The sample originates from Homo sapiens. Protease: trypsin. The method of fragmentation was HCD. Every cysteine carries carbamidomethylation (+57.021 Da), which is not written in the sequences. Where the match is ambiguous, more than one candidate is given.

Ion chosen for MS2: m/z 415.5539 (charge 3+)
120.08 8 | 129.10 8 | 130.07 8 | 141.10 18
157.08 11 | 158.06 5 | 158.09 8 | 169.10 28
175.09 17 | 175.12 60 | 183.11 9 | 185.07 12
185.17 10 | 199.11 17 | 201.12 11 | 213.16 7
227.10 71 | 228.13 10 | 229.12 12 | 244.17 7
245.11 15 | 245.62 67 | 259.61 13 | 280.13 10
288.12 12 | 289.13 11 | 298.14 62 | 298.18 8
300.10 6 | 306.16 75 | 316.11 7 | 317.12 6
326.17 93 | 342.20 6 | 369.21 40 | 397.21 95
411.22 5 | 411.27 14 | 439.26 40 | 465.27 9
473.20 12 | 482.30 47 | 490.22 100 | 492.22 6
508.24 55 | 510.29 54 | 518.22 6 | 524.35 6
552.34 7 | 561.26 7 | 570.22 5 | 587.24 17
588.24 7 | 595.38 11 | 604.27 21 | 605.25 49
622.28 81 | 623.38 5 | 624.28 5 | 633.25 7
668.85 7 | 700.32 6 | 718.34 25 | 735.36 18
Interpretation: APEVILNWM(+15.99)R (medium, 75%) or APEVILNW(+15.99)MR (very low, 20%)
Localization is not certain.
From protein: Mitogen-activated protein kinase 12 (MAPK12, P53778) | Position in protein: 193-202 | Organism: Homo sapiens | Observed mass: 1243.640 Da
Fragment matches under the best match: 175.12 (y1), 508.24 (y3), 622.28 (y4), 735.36 (y5), 169.10 (b2), 298.14 (b3), 397.21 (b4), 510.29 (b5), 623.38 (b6), 158.09 (y1-NH3), 490.22 (y3-H2O), 604.27 (y4-H2O), 605.25 (y4-NH3), 718.34 (y5-NH3), 280.13 (b3-H2O), 141.10 (a2), 369.21 (a4), 482.30 (a5), 595.38 (a6), 326.17 (internal PEV), 342.20 (internal EVI), 439.26 (internal PEVI), 552.34 (internal PEVIL)